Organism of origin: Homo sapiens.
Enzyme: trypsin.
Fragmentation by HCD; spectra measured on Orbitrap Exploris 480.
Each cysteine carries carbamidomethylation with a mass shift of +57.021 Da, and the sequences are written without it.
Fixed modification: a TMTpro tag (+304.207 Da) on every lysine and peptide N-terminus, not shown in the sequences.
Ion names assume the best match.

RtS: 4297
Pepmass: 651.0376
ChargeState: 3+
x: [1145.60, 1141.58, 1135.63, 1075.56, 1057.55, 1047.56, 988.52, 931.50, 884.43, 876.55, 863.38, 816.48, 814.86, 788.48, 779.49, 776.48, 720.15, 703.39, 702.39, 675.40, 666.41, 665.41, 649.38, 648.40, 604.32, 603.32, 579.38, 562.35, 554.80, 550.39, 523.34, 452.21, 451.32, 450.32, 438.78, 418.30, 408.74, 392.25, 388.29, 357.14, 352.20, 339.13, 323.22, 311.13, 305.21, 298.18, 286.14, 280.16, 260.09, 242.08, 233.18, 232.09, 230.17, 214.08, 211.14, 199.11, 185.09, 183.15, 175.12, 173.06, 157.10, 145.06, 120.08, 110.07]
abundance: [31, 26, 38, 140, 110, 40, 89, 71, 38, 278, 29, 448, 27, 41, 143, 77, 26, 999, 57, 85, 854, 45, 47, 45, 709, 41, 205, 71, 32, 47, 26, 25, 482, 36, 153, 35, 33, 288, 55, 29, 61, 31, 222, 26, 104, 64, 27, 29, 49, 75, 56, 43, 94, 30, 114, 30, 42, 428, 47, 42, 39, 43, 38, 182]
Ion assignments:
- 451.32: y1+ +K
- 579.38: y2+ +Q
- 666.41: y3+ +S
- 779.49: y4+ +I
- 876.55: y5+ +P
- 438.78: y5++
- 1135.63: y8+ +N(deam)GS
- 392.25: b1+ +S
- 604.32: b3+ +PD
- 703.39: b4+ +V
- 816.48: b5+ +I
- 931.50: b6+ +N(deam)
- 988.52: b7+ +G
- 1075.56: b8+ +S
- 562.35: y2-NH3+
- 648.40: y3-H2O+
- 649.38: y3-NH3+
- 1057.55: b8-H2O+
- 675.40: a4+
- 788.48: a5+
- 1047.56: a8+
- 145.06: int(GS)
- 157.10: int(SP-CO)
- 173.06: int(N(deam)G)
- 183.15: int(PI-CO)
- 185.09: int(SP)
- 211.14: int(PI)
- 242.08: int(N(deam)GS-H2O)
- 260.09: int(N(deam)GS)
- 280.16: int(SPI-H2O)
- 286.14: int(IN(deam)G)
- 298.18: int(SPI)
- 357.14: int(N(deam)GSP)
- 305.21: cleaved tag
Proposed sequence: SPDVIN(deam)GSPISQK (99%)
Mods: deamidation on N6
Error: -0.5 ppm
Intensity explained: 81%
Backbone bonds with an ion: 11 of 12
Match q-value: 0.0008
Source protein: Complement factor H (CFH, P08603)
Position in protein: 212-224
Protein's organism: Homo sapiens
Precursor neutral mass: 1950.091 Da
Order not shown by the fragments: P2-D3